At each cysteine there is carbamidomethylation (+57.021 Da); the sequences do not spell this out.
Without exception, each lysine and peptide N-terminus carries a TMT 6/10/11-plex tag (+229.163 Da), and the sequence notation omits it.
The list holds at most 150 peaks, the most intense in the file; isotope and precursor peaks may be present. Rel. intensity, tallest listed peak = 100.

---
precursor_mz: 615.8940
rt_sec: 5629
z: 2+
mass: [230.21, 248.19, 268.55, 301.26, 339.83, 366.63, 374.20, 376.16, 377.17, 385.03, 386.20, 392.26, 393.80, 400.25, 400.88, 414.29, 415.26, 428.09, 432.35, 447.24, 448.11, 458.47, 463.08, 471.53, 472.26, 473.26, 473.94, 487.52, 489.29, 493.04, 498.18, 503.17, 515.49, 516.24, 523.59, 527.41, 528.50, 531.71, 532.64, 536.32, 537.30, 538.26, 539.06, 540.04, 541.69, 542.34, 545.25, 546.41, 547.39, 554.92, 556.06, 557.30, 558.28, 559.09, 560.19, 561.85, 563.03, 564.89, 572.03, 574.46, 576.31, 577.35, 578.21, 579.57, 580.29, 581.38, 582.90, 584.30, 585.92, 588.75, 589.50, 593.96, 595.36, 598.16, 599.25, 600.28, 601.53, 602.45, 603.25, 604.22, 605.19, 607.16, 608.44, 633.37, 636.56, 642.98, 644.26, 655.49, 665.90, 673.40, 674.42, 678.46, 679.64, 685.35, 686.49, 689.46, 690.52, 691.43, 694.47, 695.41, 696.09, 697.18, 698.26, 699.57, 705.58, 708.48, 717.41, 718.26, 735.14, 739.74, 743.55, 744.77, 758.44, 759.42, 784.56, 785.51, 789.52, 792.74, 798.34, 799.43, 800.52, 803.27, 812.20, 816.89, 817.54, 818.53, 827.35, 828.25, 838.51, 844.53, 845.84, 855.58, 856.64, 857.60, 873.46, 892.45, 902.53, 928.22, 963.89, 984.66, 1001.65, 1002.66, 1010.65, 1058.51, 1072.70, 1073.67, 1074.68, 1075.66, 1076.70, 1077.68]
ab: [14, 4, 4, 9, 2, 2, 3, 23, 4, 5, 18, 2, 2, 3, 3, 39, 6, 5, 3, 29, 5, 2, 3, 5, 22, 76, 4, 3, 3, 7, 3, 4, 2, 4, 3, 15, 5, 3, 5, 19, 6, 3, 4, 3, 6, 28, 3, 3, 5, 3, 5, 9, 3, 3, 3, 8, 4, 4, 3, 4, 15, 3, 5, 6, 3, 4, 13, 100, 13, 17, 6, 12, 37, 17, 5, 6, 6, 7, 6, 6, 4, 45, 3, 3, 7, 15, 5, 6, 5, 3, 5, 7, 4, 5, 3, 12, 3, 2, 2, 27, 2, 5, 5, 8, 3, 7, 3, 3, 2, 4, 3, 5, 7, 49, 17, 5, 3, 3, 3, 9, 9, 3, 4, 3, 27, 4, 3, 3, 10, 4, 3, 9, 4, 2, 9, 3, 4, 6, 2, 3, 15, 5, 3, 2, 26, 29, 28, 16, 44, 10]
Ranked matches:
1) AIQLEAK | 99%
PTMs: only the fixed ones | Formula: C50[13C]8H101N11[15N]2O15 | Monoisotopic mass: 1229.7749 Da | Error: -1.2 ppm | Share of listed intensity explained: 25% | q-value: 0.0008 | Protein's organism: Mus musculus | Observed mass: 1229.773 Da
Peak assignments:
b1	301.26
y1	376.16
y1+i	377.17
a2	386.20
b2	414.29
b2+i	415.26
y2	447.24
y2+i	448.11
b3	542.34
y3	576.31
y3+i	577.35
prec-18^2	607.16
b4	655.49
y4	689.46
y4+i	690.52
b5	784.56
b5+i	785.51
y5-18	799.43
y5-17	800.52
y5	817.54
y5+i	818.53
b6-17	838.51
b6	855.58
b6+i	856.64

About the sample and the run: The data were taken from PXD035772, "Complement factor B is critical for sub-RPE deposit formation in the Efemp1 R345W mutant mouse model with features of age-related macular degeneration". The sample material stems from Mus musculus. Digestion enzyme: trypsin. Setup: Orbitrap Fusion Lumos, CID. MS2 resolution: low (0.5 m/z tolerance).